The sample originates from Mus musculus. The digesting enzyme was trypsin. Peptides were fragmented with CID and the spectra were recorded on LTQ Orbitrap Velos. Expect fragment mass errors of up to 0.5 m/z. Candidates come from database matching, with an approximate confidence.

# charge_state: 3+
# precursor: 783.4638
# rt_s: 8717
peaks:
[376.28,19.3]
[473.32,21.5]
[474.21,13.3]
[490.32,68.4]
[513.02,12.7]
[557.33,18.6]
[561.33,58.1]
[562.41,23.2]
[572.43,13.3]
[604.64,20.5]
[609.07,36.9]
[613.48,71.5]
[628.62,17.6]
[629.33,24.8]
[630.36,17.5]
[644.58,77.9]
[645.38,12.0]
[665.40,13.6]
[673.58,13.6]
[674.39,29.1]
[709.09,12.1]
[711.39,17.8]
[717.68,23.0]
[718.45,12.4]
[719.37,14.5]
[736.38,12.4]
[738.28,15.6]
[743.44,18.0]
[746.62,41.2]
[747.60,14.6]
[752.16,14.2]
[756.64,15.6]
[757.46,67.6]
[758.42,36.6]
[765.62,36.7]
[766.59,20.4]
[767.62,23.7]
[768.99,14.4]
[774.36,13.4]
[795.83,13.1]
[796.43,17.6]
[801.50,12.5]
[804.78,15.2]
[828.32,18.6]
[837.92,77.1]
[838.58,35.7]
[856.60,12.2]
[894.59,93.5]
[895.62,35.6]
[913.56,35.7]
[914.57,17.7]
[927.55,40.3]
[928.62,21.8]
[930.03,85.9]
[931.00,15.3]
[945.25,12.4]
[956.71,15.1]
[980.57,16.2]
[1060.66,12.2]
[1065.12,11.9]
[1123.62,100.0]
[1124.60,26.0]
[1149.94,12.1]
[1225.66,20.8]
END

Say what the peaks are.
376.28,y1
473.32,y2-NH3
490.32,y2
513.02,b8²⁺
557.33,b3
561.33,y3
613.48,y8²⁺
674.39,y4
711.39,y10²⁺
804.78,y12²⁺
837.92,b13²⁺
894.59,b14²⁺
927.55,b7
928.62,b7 M+1
930.03,b15²⁺
1123.62,b9
1124.60,b9 M+1
1225.66,y8

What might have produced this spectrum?
(tmt)-LTLPSGEPVPC(nem)LLLANK(tmt) (99%)

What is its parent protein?
Ras-related protein Rab-7L1 (Rab29, Q91YQ1), residues 110 to 126.

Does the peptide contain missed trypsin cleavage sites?
No missed sites.